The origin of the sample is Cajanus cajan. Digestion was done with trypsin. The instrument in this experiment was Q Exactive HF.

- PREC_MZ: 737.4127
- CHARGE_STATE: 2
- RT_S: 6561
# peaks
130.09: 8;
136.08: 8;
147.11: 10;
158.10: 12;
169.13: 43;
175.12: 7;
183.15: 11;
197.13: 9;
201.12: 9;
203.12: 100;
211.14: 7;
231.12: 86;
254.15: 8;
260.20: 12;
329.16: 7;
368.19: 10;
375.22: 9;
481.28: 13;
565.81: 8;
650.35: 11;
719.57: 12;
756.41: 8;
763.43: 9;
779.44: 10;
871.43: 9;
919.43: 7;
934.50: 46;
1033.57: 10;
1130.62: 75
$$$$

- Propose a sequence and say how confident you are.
  MVIPVGNIFQDLK
Chance of being right: 99%

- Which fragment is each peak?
  130.09  y1-NH3
147.11  y1
169.13  internal PV-CO
183.15  internal IP-CO
197.13  internal PV
203.12  a2
211.14  internal IP
231.12  b2
254.15  internal PVG
260.20  y2
368.19  internal PVGN
375.22  y3
481.28  internal PVGNI
565.81  y10 2+
650.35  y5
763.43  y6
934.50  y8
1033.57  y9
1130.62  y10

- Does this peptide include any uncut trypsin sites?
  No site was missed.